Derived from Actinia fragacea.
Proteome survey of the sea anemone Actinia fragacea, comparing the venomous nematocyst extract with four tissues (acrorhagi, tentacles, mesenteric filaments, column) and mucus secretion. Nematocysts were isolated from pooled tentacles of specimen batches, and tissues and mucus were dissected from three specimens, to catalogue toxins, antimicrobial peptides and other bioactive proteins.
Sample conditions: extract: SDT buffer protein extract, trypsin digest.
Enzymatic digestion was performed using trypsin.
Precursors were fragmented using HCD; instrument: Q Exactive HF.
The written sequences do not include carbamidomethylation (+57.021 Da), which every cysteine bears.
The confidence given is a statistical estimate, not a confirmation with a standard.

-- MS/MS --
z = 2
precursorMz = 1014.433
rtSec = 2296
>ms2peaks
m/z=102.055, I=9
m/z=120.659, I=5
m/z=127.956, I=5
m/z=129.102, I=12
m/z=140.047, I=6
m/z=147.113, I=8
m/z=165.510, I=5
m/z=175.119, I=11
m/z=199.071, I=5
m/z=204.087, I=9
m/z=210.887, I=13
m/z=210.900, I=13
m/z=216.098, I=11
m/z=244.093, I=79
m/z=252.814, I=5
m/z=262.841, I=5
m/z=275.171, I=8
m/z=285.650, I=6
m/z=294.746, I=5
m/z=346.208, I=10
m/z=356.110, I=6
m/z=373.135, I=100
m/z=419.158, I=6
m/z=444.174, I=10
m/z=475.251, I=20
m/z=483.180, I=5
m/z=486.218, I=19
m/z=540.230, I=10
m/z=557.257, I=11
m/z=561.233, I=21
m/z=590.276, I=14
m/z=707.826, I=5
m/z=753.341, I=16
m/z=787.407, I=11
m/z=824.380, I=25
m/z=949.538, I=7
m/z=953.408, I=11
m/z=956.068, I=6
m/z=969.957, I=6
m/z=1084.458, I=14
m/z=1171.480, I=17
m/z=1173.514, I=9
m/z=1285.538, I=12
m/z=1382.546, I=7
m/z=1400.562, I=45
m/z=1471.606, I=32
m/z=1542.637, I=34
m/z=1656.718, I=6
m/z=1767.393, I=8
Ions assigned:
- y1 +K, 147.113
- y2 +Q, 275.171
- y3 +A, 346.208
- y4 +E, 475.251
- y5 +D, 590.276
- y6 +Y, 753.341
- y7 +A, 824.380
- y9 +ME, 1084.458
- y10 +S, 1171.480
- y11 +N, 1285.538
- y12 +N(deam), 1400.562
- y13 +A, 1471.606
- y14 +A, 1542.637
- b2 +NE, 244.093
- b3 +E, 373.135
- b4 +I, 486.218
- b5 +A, 557.257
- y1-H2O, 129.102
- y12-H2O, 1382.546
- b3-NH3, 356.110
- b5-NH3, 540.230
- a2, 216.098
- int(SMEA), 419.158
- int(DEAQ), 444.174
- imm. E, 102.055
Rank 1: NEEIAAN(deam)NSMEAYDEAQK (95%)
Modifications: deamidation on N7; Calculated monoisotopic mass: 2026.8426 Da; Share of listed intensity explained: 74%; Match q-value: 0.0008; From protein: 14-3-3-like protein (LOC116304787, A0A6P8IWK4); Location: 143-160; Order taken from the database: N1-E2, M10-E11